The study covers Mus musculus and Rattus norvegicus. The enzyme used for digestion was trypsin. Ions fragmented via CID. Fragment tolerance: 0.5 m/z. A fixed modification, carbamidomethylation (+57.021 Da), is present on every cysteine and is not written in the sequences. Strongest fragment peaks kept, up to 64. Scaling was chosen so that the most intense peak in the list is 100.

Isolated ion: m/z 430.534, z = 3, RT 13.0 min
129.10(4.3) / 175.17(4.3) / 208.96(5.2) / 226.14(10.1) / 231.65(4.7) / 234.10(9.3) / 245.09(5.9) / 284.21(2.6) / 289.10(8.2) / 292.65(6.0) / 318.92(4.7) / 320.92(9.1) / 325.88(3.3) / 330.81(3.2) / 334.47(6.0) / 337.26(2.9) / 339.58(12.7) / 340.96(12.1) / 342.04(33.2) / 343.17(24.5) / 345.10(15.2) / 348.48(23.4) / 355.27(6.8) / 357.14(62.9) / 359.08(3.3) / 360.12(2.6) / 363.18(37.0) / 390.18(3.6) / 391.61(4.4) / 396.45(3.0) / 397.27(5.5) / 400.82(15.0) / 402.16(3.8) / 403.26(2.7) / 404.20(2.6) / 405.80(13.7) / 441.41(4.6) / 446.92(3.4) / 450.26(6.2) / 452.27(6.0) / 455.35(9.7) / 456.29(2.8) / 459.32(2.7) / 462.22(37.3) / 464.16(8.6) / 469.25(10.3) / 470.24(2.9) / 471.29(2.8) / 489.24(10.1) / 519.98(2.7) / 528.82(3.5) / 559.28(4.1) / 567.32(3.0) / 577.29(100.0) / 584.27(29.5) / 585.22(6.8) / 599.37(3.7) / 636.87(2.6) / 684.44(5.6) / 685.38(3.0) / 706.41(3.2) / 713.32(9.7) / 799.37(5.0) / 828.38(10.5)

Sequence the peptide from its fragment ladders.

The precursor appears at m/z 430.534 with charge 3+; its neutral mass is 1288.580 Da.

y ladder (C-terminus first), start = water + proton (19.018):
y2 234.10: +215.08 = possibly K/Q + S, or N + T
y3 363.18: +129.08 = E
y4 462.22: +99.04 = V
y5 577.29: +115.07 = D
y6 706.41: +129.12 = E
Difference between MH+ and the last y ion: 583.18 = a stretch of undetermined residues

Stepping through the b ions from the N-terminus, beginning from a proton (1.007):
b2 226.14: +225.13 = possibly K/Q + P
b3 355.27: +129.13 = E
b4 469.25: +113.98 = N
b5 584.27: +115.02 = D
b6 713.32: +129.05 = E
b7 828.38: +115.06 = D

Together the steps give {225.13}ENDEDVE{215.08}, with each open stretch written as its mass.

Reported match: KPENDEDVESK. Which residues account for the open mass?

- KP: calculated 225.148, observed 225.13
- SK: calculated 215.127, observed 215.08
Whole peptide: calculated 1288.578 Da, measured 1288.580.

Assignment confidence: 99%
Annotation: 129.10 = y1-H2O | 226.14 = b2 | 234.10 = y2 | 289.10 = y5²⁺ | 292.65 = b5²⁺ | 355.27 = b3 | 357.14 = b6²⁺ | 363.18 = y3 | 405.80 = b7-H2O²⁺ | 452.27 = b4-NH3 | 455.35 = b8-H2O²⁺ | 462.22 = y4 | 464.16 = b8²⁺ | 469.25 = b4 | 470.24 = b4 iso1 | 528.82 = b9²⁺ | 559.28 = y5-H2O | 577.29 = y5 | 584.27 = b5 | 585.22 = b5 iso1 | 706.41 = y6 | 713.32 = b6 | 828.38 = b7